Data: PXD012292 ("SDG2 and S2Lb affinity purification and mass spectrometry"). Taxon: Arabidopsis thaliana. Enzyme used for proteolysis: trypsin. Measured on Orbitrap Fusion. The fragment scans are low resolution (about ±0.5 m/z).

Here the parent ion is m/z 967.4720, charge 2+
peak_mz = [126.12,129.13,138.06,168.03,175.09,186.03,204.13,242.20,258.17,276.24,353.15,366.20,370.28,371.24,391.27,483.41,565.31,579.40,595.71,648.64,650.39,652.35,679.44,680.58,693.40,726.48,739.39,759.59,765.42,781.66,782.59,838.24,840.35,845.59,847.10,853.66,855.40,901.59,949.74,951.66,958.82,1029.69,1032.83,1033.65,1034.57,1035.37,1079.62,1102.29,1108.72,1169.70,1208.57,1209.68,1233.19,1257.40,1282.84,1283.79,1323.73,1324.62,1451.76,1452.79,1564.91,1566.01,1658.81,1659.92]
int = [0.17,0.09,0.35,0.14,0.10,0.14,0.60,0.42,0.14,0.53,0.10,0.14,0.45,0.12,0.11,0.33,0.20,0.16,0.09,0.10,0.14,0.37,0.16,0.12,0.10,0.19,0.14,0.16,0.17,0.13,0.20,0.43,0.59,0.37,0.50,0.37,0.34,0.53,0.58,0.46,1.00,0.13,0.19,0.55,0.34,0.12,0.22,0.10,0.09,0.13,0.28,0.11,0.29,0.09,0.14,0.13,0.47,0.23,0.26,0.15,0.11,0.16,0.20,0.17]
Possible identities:
1) LQQLKDEQGELSSSDEK, probability 99%
Theoretical neutral mass: 1932.9276 Da; Bond coverage: 12 of 16; Protein: Regulator of nonsense transcripts 1 homolog (UPF1, Q9FJR0); Residues: 597-613; Neutral mass: 1932.929 Da; Order taken from the database: L1-Q2, G9-E10, E16-K17
Explained peaks: 129.13 is y_1-H2O, 242.20 is b_2, 258.17 is y_2-H2O, 276.24 is y_2, 353.15 is b_3-NH3, 370.28 is b_3, 371.24 is b_3 13C, 391.27 is y_3, 483.41 is b_4, 565.31 is y_5, 652.35 is y_6, 726.48 is b_6, 765.42 is y_7, 847.10 is y_15(2+), 855.40 is b_7, 951.66 is y_9, 958.82 is precursor-H2O(2+), 1079.62 is y_10, 1169.70 is b_10, 1208.57 is y_11, 1209.68 is y_11 13C, 1282.84 is b_11, 1283.79 is b_11 13C, 1323.73 is y_12, 1324.62 is y_12 13C, 1451.76 is y_13, 1452.79 is y_13 13C, 1564.91 is y_14, 1658.81 is b_15, 1659.92 is b_15 13C